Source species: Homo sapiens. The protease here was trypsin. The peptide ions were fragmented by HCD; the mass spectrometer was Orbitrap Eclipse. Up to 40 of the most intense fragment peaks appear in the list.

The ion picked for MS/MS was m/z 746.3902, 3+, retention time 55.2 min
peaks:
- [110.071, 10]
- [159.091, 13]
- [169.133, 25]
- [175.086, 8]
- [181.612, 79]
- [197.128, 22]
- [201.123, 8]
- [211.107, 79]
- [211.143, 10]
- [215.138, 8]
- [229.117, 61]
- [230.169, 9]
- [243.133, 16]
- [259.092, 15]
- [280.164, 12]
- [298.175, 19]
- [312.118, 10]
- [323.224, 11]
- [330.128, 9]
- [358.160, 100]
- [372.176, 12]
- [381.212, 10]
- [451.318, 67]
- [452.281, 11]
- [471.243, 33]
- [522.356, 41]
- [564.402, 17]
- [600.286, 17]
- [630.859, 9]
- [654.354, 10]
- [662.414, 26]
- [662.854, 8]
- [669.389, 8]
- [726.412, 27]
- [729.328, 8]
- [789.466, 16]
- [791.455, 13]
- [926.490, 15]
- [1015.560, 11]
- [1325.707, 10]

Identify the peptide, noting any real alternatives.
1. [Acetyl]-SVELEEALPVTTAEGM[Oxidation]AK[TMTpro] (almost certain)

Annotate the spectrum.
int(PV-28) = 169.133, int(PV) = 197.128, a2 = 201.123, b2-18 = 211.107, int(LP) = 211.143, int(EL-28) = 215.138, b2 = 229.117, int(EL) = 243.133, int(EE) = 259.092, int(PVT-18) = 280.164, int(PVT) = 298.175, int(EEA-18) = 312.118, int(EEA) = 330.128, b3 = 358.160, int(ELE) = 372.176, y1 = 451.318, b4 = 471.243, y2 = 522.356, b5 = 600.286, y10-64(2+) = 630.859, y4-64 = 662.414, y10(2+) = 662.854, y3 = 669.389, y4 = 726.412, b6 = 729.328, y5-64 = 791.455, y6 = 926.490

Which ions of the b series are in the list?
b2, b3, b4, b5 and b6.

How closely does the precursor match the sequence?
The error is +0.8 ppm, given a calculated m/z of 746.3896.